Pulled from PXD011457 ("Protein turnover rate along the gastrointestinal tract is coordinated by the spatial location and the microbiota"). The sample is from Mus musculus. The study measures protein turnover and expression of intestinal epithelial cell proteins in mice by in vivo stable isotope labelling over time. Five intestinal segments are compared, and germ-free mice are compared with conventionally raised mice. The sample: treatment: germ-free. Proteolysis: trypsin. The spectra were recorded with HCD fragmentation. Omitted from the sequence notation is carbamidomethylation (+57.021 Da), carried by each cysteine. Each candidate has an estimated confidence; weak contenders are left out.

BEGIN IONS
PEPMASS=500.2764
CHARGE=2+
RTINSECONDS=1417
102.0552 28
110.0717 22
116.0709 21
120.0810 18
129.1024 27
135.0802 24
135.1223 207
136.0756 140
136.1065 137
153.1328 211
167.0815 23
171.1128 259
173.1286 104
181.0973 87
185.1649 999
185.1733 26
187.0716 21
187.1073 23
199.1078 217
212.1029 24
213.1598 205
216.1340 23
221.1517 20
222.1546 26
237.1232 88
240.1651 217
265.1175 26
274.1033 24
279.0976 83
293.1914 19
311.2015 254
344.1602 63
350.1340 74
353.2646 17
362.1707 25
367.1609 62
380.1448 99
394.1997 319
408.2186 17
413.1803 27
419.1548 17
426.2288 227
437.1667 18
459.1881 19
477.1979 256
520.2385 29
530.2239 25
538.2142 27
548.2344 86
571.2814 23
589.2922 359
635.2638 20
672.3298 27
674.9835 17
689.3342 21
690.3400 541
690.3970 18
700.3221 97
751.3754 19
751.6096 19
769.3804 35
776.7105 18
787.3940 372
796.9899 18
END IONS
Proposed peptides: {"VLPTYDASK(+6)": "very strong"}
PTMs: a heavy SILAC label on K9
Elemental formula: C39[13C]6H72N10O15
Monoisotopic mass: 998.5380 Da
Precursor mass error: +0.3 ppm
Bonds covered: 7 of 8
Taxon: Mus musculus
Order taken from the database: V1-L2
Peaks accounted for:
y1-18: 135.1223
immonium Y: 136.0756
y1-17: 136.1065
y1: 153.1328
internal PT-28: 171.1128
internal PT-18: 181.0973
a2: 185.1649
internal DA: 187.0716
internal PT: 199.1078
b2: 213.1598
y2-18: 222.1546
internal TY-28: 237.1232
y2: 240.1651
internal TY: 265.1175
internal DAS: 274.1033
internal YD: 279.0976
y3-18: 293.1914
y3: 311.2015
internal PTY-18: 344.1602
internal YDA: 350.1340
internal PTY: 362.1707
internal TYD: 380.1448
y7(2+): 394.1997
y4-18: 408.2186
y4: 426.2288
internal YDAS: 437.1667
internal PTYD: 477.1979
internal PTYDA: 548.2344
y5-18: 571.2814
y5: 589.2922
internal PTYDAS: 635.2638
y6-18: 672.3298
y6: 690.3400
y7-18: 769.3804
y7: 787.3940